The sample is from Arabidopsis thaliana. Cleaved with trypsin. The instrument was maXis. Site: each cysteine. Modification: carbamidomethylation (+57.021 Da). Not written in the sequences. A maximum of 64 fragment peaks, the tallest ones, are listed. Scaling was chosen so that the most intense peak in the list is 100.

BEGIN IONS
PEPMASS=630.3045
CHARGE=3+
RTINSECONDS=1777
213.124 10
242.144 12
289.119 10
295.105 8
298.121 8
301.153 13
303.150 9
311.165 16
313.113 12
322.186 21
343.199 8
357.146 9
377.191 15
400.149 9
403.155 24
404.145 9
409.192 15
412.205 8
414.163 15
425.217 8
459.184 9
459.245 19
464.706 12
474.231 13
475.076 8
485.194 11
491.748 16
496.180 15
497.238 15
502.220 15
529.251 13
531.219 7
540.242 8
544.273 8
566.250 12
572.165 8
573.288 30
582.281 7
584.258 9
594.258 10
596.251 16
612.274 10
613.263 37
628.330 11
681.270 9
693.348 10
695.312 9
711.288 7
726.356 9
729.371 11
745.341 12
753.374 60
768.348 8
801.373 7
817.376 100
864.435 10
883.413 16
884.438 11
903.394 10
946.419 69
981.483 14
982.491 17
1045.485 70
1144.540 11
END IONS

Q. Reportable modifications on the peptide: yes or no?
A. Yes. What should be reported: oxidation on M12.

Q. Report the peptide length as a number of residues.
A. 16 residues in total.

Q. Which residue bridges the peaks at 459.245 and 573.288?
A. The interval measures 114.043 and matches asparagine (N), residue mass 114.043.

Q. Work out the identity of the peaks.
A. y2 = 322.186; y3 = 459.245; y4 = 573.288; y6 = 817.376; y6++ = 409.192; y7 = 946.419; y8 = 1045.485; y9 = 1144.540; b3 = 343.199; b5 = 544.273; b7 = 745.341; y6-CH4SO = 753.374; y6-CH4SO++ = 377.191; y7-H2O++ = 464.706; y8-CH4SO = 981.483; SNV internal = 301.153; SNSN internal = 403.155; y8-CH4SO 13C = 982.491

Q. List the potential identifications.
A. TLQSNSNVVEPM[Oxidation]NHFR
Reliability: 99%

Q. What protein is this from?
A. Kinetochore-associated protein KNL-2 homolog (KNL2, F4KCE9), residues 478 to 493; it is shared, with other genes numbering 4.

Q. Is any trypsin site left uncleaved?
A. None present.

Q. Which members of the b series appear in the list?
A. b3, b5 and b7.

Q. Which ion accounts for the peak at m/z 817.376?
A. m/z 817.376, ion y6, the last 6 residues (PMNHFR), charge 1+.